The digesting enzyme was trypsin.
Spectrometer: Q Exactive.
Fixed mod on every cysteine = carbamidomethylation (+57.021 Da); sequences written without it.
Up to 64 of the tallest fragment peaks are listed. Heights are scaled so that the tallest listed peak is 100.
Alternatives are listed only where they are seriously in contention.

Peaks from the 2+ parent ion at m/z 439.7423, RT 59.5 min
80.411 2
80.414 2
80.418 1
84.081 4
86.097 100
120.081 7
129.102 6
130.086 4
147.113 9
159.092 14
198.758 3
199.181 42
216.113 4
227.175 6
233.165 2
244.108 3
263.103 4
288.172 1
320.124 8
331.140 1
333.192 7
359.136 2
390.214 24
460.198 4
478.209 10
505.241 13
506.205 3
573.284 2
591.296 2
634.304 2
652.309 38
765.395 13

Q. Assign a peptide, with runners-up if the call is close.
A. LLFDGWK (prob. 99%)

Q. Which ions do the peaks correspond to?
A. imm L/I = 86.097; a2 = 199.181; y5 = 652.309; y3 = 390.214; imm W = 159.092; y6 = 765.395; y4 = 505.241; y1 = 147.113; internal FDG = 320.124; y2 = 333.192; imm F = 120.081; b2 = 227.175; y1-H2O = 129.102; imm K-NH3 = 84.081; internal GW-CO = 216.113; y1-NH3 = 130.086; internal FD = 263.103; internal GW = 244.108; internal FDGW = 506.205; y5-H2O = 634.304; internal DGW = 359.136

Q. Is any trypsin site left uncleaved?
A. Zero.

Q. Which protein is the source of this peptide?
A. Flagellar filament outer layer protein (HMPREF9195_02104, A0AA87TE87, Treponema medium), residues 217 to 223; the same sequence is also encoded elsewhere (other genes: 1).

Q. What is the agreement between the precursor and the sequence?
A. +0.3 ppm, based on a calculated m/z of 439.7422.